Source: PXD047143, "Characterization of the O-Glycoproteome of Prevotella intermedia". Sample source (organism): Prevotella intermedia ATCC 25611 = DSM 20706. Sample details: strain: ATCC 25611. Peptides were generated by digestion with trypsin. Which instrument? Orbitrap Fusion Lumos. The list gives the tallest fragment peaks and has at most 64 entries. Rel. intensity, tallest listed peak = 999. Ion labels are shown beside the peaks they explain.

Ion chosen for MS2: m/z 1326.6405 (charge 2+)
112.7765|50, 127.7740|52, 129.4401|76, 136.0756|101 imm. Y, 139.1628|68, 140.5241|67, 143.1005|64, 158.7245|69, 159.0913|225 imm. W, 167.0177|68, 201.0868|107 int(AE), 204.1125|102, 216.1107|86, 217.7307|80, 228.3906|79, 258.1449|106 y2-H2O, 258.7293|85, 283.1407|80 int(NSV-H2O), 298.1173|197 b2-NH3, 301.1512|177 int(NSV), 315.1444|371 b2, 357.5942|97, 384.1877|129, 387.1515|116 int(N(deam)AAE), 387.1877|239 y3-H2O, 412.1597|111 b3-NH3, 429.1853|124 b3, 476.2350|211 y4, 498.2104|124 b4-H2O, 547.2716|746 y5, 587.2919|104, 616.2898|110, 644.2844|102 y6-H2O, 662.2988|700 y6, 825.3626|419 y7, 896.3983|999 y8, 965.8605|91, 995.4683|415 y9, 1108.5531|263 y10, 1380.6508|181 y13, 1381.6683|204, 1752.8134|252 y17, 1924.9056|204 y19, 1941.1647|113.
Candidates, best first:
  WQNSVLTAGSEVSNALVAYN(deam)AAEEK [secure, 99%]
Modified residues: deamidation on N20; Chemical formula: C115H178N30O42; Theoretical neutral mass: 2651.2715 Da; Mass error: -1.9 ppm; Matched intensity: 79%; Bond coverage: 12 of 24; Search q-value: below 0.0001; Precursor neutral mass: 2651.266 Da; Order not shown by the fragments: W1-Q2, S4-L6, T7-A8, G9-V12, S13-A15, A22-K25